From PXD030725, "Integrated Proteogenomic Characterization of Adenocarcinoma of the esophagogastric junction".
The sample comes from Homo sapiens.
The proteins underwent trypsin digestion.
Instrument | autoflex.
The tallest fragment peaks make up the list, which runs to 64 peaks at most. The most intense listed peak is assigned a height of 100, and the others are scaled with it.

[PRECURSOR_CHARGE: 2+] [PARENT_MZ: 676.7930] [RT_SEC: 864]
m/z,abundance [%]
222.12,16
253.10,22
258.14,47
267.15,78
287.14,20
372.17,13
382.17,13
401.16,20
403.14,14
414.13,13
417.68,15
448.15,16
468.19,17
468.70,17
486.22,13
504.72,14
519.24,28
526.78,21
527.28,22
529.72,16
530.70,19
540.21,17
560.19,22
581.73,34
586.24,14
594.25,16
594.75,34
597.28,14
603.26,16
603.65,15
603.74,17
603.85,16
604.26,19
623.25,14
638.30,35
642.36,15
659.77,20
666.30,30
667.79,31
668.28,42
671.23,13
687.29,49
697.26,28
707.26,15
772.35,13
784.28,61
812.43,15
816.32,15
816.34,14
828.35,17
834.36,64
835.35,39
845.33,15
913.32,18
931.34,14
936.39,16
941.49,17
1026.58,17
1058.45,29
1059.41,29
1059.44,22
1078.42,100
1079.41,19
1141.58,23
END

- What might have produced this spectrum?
  1) FFSHFC[+57.0215]HDQK [99%]

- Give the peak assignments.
  y2-17 = 258.14; a2 = 267.15; internal-FSH = 372.17; b3 = 382.17; y6(2+) = 417.68; y7(2+) = 486.22; b4 = 519.24; y8(2+) = 529.72; b8-18(2+) = 530.70; internal-FC[+57.0215]HD = 560.19; y9-18(2+) = 594.25; b9-18(2+) = 594.75; y9(2+) = 603.26; b9(2+) = 603.74; a5 = 638.30; b5 = 666.30; parent-18(2+) = 667.79; parent-17(2+) = 668.28; y5 = 687.29; y6-18 = 816.34; y6 = 834.36; y8 = 1058.45; b8 = 1078.42

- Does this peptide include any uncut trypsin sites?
  None.